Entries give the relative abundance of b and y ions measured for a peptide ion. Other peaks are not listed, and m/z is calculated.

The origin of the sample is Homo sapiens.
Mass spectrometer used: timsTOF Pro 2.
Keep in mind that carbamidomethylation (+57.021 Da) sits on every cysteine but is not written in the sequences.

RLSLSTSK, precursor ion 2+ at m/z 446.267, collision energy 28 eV
- 234.145;12.0 <y2+>
- 357.224;100.0 <b3+>
- 422.225;74.9 <y4+>
- 470.309;80.0 <b4+>
- 535.309;57.7 <y5+>
- 557.341;53.7 <b5+>
- 622.341;84.0 <y6+>
- 658.388;86.9 <b6+>
- 735.425;78.9 <y7+>
- 745.420;100.0 <b7+>

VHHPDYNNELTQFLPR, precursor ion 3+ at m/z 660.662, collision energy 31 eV
- 272.172;86.0 <y2+>
- 385.256;44.1 <y3+>
- 432.193;92.6 <b7++>
- 489.215;52.0 <b8++>
- 532.324;61.6 <y4+>
- 553.736;91.3 <b9++>
- 586.273;4.8 <b5+>
- 610.278;56.8 <b10++>
- 660.383;100.0 <y5+>
- 660.802;64.2 <b11++>
- 724.831;69.4 <b12++>
- 749.337;33.6 <b6+>
- 761.430;49.8 <y6+>
- 798.365;52.0 <b13++>
- 854.908;57.2 <b14++>
- 863.379;45.0 <b7+>
- 874.515;23.1 <y7+>
- 977.422;38.9 <b8+>
- 1106.465;54.2 <b9+>
- 1219.549;30.6 <b10+>
- 1231.643;55.9 <y10+>
- 1320.597;52.0 <b11+>

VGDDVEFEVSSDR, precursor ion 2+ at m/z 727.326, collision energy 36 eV
- 272.124;93.4 <b3+>
- 387.151;85.7 <b4+>
- 464.210;66.3 <y4+>
- 486.219;74.5 <b5+>
- 563.278;47.9 <y5+>
- 615.262;60.7 <b6+>
- 692.321;100.0 <y6+>
- 839.389;56.1 <y7+>
- 891.373;41.8 <b8+>
- 968.432;85.2 <y8+>
- 990.441;32.6 <b9+>
- 1067.500;53.1 <y9+>
- 1182.527;28.1 <y10+>
- 1297.554;27.5 <y11+>
- 1354.576;64.3 <y12+>

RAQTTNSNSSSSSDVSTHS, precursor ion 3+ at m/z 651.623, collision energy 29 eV
- 431.188;87.6 <y4+>
- 480.728;100.0 <b9++>
- 558.299;51.5 <b5+>
- 597.747;99.4 <y12++>
- 819.348;40.2 <y8+>
- 873.417;21.3 <b8+>
- 906.380;36.7 <y9+>
- 1080.444;42.0 <y11+>

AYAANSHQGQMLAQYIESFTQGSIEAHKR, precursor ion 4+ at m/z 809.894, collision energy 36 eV
- 235.108;41.7 <b2+>
- 306.145;42.0 <b3+>
- 377.182;62.6 <b4+>
- 491.225;33.8 <b5+>
- 511.310;7.9 <y4+>
- 514.731;87.5 <b10++>
- 563.802;63.3 <y10++>
- 578.257;43.6 <b6+>
- 580.251;96.0 <b11++>
- 636.793;57.0 <b12++>
- 637.336;41.3 <y11++>
- 640.353;97.4 <y5+>
- 672.312;39.0 <b13++>
- 680.852;46.2 <y12++>
- 715.316;26.9 <b7+>
- 736.341;65.6 <b14++>
- 745.373;50.8 <y13++>
- 753.437;30.8 <y6+>
- 801.915;100.0 <y14++>
- 817.873;22.6 <b15++>
- 843.374;24.9 <b8+>
- 874.415;88.2 <b16++>
- 883.447;75.7 <y15++>
- 897.490;60.6 <y8+>
- 900.396;49.8 <b9+>
- 938.936;34.4 <b17++>
- 947.476;51.8 <y16++>
- 982.995;61.3 <y17++>
- 1025.549;26.9 <y9+>
- 1028.454;39.0 <b10+>
- 1039.537;78.7 <y18++>
- 1106.510;26.2 <b20++>
- 1126.596;19.7 <y10+>
- 1159.495;40.6 <b11+>
- 1197.597;38.4 <y21++>
- 1272.579;18.4 <b12+>
- 1343.616;46.9 <b13+>
- 1360.697;19.0 <y12+>
- 1471.675;23.9 <b14+>
- 1489.739;21.6 <y13+>

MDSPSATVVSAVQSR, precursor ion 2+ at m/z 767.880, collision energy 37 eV
- 247.075;60.8 <b2+>
- 390.210;33.5 <y3+>
- 560.315;100.0 <y5+>
- 647.347;69.0 <y6+>
- 690.276;38.0 <b7+>
- 746.416;31.0 <y7+>
- 789.345;39.6 <b8+>
- 845.484;44.1 <y8+>
- 888.413;19.2 <b9+>
- 946.532;34.7 <y9+>
- 1017.569;19.2 <y10+>
- 1104.601;29.8 <y11+>
- 1145.551;29.4 <b12+>
- 1201.654;39.2 <y12+>

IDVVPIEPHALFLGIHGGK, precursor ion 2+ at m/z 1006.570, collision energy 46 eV
- 328.187;100.0 <b3+>
- 427.255;89.5 <b4+>
- 524.308;92.3 <b5+>
- 766.435;67.8 <b7+>
- 1246.705;80.4 <y12+>
- 1488.832;24.5 <y14+>
- 1585.885;58.1 <y15+>

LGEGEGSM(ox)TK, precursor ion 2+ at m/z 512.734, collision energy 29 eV
- 357.177;91.4 <b4+>
- 668.292;100.0 <y6+>
- 725.313;64.7 <y7+>
- 854.356;90.6 <y8+>
- 911.378;66.2 <y9+>

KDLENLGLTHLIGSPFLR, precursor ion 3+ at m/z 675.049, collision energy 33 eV
- 532.324;95.1 <y4+>
- 561.301;83.3 <b10++>
- 617.843;75.0 <b11++>
- 619.356;36.3 <y5+>
- 676.378;45.1 <y6+>
- 789.462;58.8 <y7+>
- 833.967;64.7 <y15++>
- 890.509;66.2 <y16++>
- 902.546;35.8 <y8+>
- 948.023;100.0 <y17++>
- 984.536;35.3 <b9+>